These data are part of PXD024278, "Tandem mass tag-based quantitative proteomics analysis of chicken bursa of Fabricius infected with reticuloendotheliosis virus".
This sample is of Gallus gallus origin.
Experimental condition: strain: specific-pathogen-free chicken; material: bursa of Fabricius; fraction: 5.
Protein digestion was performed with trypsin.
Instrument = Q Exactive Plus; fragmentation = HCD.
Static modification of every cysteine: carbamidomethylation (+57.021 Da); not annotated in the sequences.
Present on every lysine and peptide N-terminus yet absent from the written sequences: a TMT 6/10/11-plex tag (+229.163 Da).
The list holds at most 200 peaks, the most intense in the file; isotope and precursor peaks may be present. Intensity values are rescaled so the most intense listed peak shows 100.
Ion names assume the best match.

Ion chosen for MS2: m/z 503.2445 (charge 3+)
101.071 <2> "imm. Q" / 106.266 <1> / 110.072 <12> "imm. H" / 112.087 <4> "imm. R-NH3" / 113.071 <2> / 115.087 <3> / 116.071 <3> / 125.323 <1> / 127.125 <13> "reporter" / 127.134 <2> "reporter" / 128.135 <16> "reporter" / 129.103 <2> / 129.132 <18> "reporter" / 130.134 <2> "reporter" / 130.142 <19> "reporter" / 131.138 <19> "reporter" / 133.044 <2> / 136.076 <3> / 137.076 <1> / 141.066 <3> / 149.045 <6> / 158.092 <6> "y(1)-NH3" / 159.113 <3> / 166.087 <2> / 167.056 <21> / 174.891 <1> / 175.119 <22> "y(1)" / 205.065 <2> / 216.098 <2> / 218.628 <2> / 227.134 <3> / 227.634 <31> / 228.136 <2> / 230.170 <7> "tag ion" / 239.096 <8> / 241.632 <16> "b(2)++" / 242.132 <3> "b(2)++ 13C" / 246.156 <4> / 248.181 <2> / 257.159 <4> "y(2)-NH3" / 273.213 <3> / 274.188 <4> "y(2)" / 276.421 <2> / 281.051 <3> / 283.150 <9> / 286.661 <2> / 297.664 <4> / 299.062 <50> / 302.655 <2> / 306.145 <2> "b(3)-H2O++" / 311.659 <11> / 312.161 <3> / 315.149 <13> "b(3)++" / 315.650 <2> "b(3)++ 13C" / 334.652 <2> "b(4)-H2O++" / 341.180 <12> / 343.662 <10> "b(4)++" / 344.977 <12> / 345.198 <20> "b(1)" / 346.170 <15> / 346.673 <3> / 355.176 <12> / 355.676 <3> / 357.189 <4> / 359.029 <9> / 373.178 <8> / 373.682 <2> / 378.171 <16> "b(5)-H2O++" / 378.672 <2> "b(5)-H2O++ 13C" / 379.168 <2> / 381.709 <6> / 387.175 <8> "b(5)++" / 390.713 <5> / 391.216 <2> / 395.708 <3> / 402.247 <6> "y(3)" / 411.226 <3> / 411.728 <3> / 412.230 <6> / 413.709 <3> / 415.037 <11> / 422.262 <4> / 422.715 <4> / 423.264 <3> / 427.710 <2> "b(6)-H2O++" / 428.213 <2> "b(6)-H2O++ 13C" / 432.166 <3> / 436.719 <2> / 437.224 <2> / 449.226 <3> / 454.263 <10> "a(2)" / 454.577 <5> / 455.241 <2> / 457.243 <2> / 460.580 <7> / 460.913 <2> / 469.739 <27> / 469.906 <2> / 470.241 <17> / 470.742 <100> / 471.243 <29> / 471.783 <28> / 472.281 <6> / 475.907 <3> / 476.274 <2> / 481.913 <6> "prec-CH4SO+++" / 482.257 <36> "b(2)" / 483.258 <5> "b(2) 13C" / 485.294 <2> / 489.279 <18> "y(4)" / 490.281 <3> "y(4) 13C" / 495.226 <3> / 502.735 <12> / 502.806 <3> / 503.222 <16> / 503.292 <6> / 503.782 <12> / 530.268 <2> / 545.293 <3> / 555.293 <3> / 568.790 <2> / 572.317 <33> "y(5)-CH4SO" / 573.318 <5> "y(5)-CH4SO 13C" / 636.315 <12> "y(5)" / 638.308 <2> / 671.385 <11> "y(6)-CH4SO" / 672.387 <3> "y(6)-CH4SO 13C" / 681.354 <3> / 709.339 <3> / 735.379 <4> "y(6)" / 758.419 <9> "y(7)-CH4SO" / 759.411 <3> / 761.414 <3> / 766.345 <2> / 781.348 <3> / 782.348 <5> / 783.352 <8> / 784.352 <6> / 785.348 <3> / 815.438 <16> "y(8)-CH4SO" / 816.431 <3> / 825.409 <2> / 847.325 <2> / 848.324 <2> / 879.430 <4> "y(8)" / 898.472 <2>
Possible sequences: {"DHM(ox)GSVM(ox)SQVR": "99%"}
PTMs: oxidation on M3 and oxidation on M7
Molecular formula: C57[13C]4H103N18[15N]O21S2
Theoretical neutral mass: 1506.7122 Da
Precursor mass error: -0.3 ppm
Share of listed intensity explained: 38%
Protein match: Enhancer of mRNA-decapping protein 4 (EDC4, A0A1D5P1Q3)
Taxon: Gallus gallus
Residues the ladder does not order: none